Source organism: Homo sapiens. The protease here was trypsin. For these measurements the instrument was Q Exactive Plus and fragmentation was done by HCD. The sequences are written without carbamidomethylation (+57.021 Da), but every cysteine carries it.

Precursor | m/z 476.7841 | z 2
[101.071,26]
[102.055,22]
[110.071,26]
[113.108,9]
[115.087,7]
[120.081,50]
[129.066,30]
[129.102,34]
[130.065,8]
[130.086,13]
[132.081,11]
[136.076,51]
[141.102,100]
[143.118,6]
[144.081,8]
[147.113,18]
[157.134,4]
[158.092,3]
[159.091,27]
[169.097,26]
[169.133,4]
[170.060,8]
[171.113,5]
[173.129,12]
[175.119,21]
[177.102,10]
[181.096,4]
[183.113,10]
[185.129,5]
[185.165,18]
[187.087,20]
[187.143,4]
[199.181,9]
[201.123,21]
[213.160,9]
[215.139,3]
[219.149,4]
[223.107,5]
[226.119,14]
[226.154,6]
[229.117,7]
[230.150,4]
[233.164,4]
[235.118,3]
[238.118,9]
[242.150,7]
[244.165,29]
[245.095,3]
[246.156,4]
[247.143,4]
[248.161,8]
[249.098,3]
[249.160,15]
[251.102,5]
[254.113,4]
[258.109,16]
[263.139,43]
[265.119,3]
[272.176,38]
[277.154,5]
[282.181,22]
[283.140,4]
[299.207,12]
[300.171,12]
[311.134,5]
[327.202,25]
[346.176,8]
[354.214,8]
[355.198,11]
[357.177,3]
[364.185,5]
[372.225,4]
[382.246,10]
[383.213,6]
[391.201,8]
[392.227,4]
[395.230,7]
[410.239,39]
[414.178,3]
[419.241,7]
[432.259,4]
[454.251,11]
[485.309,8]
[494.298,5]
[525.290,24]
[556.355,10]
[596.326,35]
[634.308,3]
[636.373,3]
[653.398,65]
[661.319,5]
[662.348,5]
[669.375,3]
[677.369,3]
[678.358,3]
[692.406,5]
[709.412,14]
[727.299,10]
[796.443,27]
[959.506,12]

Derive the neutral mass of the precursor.
By the relation M = (m/z − 1.00728) × 2, M is 951.554 Da.

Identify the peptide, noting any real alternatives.
IWPALQPK
Assignment confidence: 99%

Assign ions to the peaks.
653.398  y6
410.239  internal-PALQ
272.176  a2
129.102  y1-H2O
244.165  y2
159.091  Imm-W
101.071  Imm-Q
327.202  y6²⁺
282.181  internal-PAL
147.113  y1
709.412  b6
130.086  y1-NH3
300.171  b2
355.198  y3-NH3
354.214  y3-H2O
485.309  y4
226.154  y2-H2O
372.225  y3
636.373  y6-NH3

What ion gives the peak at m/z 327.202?
m/z 327.202: y6²⁺, the last 6 residues (PALQPK), charge 2+.